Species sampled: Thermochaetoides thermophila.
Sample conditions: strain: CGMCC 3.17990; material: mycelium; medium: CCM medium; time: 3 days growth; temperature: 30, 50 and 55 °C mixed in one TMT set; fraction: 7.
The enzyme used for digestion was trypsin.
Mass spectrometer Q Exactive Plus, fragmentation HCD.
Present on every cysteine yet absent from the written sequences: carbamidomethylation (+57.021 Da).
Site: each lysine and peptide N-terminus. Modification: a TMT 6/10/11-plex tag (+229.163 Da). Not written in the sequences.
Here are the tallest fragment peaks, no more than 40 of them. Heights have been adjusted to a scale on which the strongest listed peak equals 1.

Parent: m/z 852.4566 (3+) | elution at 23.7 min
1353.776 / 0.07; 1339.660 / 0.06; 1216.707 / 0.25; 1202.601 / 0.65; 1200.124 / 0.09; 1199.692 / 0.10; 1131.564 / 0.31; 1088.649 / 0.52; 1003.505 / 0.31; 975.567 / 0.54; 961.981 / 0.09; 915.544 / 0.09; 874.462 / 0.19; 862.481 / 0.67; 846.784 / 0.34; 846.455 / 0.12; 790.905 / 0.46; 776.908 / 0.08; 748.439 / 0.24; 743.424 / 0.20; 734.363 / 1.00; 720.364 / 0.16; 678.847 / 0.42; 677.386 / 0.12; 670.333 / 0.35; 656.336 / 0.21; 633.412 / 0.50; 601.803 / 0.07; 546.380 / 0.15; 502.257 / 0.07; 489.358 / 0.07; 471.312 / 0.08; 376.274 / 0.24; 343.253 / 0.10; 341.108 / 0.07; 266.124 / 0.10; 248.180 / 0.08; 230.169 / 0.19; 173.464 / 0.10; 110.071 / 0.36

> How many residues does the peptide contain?
The peptide is 19 residues long.

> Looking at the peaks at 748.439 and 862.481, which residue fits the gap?
The observed gap, 114.042, agrees with the residue mass of asparagine (N), 114.043.

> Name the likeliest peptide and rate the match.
{"LQGTNMEQAHQLINDSGLK": "high"}

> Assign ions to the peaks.
y1 = 376.27, y2 = 489.36, y3 = 546.38, y4 = 633.41, y5 = 748.44, y6 = 862.48, y7 = 975.57, y8 = 1088.65, y9 = 1216.71, y10 = 1353.78, y10++ = 677.39, b1 = 343.25, b2 = 471.31, b5 = 743.42, b6 = 874.46, b7 = 1003.51, b8 = 1131.56, b9 = 1202.60, b10 = 1339.66, b10++ = 670.33, b11++ = 734.36, b12++ = 790.91, b15++ = 961.98, y9-NH3 = 1199.69, parent-H2O+++ = 846.46, parent-NH3+++ = 846.78, internal HQ = 266.12, immonium H = 110.07, cleaved tag = 230.17

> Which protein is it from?
Succinate--CoA ligase [ADP-forming] subunit beta, mitochondrial (CTHT_0005390, G0RY46, Chaetomium thermophilum), residues 835 to 853.